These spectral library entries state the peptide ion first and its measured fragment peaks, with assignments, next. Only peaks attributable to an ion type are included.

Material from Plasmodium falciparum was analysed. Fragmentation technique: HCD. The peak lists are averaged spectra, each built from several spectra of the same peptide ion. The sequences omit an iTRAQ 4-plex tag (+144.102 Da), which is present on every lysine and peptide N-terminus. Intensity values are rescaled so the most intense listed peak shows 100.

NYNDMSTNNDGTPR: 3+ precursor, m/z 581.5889
BEGIN PEAKS
104.053 [19] (Imm-M)
136.076 [20] (Imm-Y)
145.108 [13] (tag ion)
158.092 [8] (y1-NH3)
175.118 [24] (y1)
198.087 [5] (TN-H2O internal)
202.082 [5] (ND-CO internal)
216.097 [8] (TN internal)
229.092 [13] (NN internal)
230.077 [10] (ND internal)
255.145 [24] (y2-NH3)
259.151 [23] (b1)
272.172 [26] (y2)
412.230 [9] (y4-H2O)
422.214 [10] (b2)
430.241 [56] (y4)
508.266 [5] (a3)
536.258 [20] (b3)
545.266 [17] (y5)
634.258 [6] (b4-NH3)
651.286 [100] (b4)
659.311 [20] (y6)
756.326 [9] (y7-NH3)
773.354 [16] (y7)
782.325 [15] (b5)
851.348 [9] (b6-H2O)
857.380 [5] (y8-NH3)
874.403 [9] (y8)
961.435 [5] (y9)
END PEAKS
Confidence: almost certain, 99%